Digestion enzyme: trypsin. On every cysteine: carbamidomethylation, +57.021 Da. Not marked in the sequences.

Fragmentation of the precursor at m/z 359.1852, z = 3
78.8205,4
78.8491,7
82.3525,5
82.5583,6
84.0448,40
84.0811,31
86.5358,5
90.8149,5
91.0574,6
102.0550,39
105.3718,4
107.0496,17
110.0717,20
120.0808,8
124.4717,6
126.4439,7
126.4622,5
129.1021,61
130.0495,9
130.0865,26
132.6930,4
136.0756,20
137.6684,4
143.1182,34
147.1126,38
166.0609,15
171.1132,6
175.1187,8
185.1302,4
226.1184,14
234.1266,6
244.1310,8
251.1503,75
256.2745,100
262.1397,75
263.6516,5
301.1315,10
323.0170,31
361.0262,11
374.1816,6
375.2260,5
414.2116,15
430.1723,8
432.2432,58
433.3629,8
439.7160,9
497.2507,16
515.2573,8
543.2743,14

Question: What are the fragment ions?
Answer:
  84.04 immonium E-H2O
  84.08 immonium K-NH3
  102.06 immonium E
  110.07 immonium H
  129.10 y1-H2O
  130.09 y1-NH3
  136.08 immonium Y
  143.12 int. GI-CO
  147.11 y1
  171.11 int. GI
  244.13 y2-H2O
  251.15 b2
  262.14 y2
  301.13 int. HY
  375.23 y3
  414.21 b3
  432.24 y4
  497.25 b4-H2O
  515.26 b4
  543.27 y5-H2O

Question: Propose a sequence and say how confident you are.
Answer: LHYTEGIDK, 99%